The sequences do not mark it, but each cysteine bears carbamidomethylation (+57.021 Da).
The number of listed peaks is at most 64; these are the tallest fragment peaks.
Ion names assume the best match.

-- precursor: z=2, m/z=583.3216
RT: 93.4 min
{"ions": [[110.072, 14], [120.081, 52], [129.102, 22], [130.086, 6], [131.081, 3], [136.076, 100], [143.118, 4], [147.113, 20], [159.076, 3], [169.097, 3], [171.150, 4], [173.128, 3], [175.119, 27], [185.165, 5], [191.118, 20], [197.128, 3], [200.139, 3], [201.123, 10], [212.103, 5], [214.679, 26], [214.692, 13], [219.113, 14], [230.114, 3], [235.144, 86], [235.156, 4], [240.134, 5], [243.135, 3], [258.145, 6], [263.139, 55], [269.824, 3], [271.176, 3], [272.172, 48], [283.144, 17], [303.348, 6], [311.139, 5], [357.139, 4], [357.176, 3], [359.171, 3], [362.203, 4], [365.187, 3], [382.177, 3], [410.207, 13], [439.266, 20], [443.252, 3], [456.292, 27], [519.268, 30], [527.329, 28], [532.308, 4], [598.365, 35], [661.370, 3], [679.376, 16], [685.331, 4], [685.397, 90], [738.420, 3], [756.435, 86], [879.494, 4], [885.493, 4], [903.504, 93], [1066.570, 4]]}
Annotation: 136.076 -> imm. Y; 903.504 -> y9; 685.397 -> y7; 756.435 -> y8; 235.144 -> a2; 263.139 -> b2; 120.081 -> imm. F; 598.365 -> y6; 527.329 -> y5; 456.292 -> y4; 439.266 -> y4-NH3; 191.118 -> int FA-CO; 283.144 -> int YF-CO; 219.113 -> int FA; 410.207 -> b3; 212.103 -> int ASA-H2O; 311.139 -> int YF; 240.134 -> int AAP; 1066.570 -> y10; 885.493 -> y9-H2O; 230.114 -> int ASA; 738.420 -> y8-H2O; 159.076 -> int AS; 443.252 -> y9-H2O²⁺; 271.176 -> y2-NH3; 169.097 -> int AP; 382.177 -> int YFA; 131.081 -> int AS-CO
Proposed peptide: VYFASAAPAVR(+14.02)
ID confidence: 0.30
Precursor neutral mass: 1164.629 Da

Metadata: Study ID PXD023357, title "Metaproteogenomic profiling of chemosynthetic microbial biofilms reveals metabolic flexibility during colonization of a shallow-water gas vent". Sample conditions: organism: microbial mat metagenome (Epsilon- and Gammaproteobacteria); material: filamentous microbial biofilm; setting: shallow-water marine gas vent, about 3 m depth; extract: total protein, Laemmli buffer and urea, in-gel trypsin digest; method: label-free nanoLC-MS/MS, C18, Q Exactive HF, data-dependent acquisition. The digestion used trypsin.